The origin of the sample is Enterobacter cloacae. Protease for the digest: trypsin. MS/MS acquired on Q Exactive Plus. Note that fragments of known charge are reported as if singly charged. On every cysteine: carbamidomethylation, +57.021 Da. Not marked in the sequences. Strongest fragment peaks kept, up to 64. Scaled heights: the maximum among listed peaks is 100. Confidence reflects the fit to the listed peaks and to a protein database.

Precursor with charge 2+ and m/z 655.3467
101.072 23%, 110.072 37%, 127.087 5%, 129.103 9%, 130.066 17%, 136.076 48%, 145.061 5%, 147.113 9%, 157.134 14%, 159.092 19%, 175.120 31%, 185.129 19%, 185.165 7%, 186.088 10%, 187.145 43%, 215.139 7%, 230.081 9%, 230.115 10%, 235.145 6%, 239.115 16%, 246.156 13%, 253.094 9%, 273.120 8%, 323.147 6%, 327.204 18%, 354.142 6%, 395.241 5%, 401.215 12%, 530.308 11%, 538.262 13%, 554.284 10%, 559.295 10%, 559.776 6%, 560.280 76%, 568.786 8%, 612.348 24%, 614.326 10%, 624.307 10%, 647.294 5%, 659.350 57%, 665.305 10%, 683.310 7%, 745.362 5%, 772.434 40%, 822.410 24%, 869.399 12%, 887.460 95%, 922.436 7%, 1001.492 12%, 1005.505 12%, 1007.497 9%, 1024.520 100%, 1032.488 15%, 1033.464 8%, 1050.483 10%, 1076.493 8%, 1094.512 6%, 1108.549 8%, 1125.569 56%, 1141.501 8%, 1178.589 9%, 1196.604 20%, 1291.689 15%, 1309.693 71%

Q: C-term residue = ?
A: It is arginine (R).

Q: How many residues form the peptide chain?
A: Number of residues: 11.

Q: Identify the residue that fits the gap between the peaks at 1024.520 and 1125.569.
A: The separation is 101.049, consistent with threonine (T) at residue mass 101.048.

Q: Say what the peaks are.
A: 175.120 -> y1 +R, 530.308 -> y4 +NLQ, 659.350 -> y5 +E, 772.434 -> y6 +L, 887.460 -> y7 +D, 1024.520 -> y8 +H, 1125.569 -> y9 +T, 1196.604 -> y10 +A, 185.129 -> b2 +IA, 538.262 -> b5 +THD, 1108.549 -> y9-NH3, 554.284 -> y9-H2O(2+), 1178.589 -> y10-H2O, 559.776 -> b10-NH3(2+), 157.134 -> a2, 1309.693 -> precursor, 239.115 -> internal TH, 253.094 -> internal HD, 354.142 -> internal THD, 101.072 -> imm(Q), 110.072 -> imm(H)

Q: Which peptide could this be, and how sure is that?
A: IATHDLENLQR
Reliability: 0.99
Runners-up: nothing close

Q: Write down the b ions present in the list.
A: b2 and b5.

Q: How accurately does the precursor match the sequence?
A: Calculated m/z 655.3466 implies an error of +0.2 ppm.

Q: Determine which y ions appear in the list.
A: y1, y4, y5, y6, y7, y8, y9 and y10.

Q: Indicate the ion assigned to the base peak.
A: At m/z 1024.520 the ion is y8, which denotes the last 8 residues (HDLENLQR), charge 1+.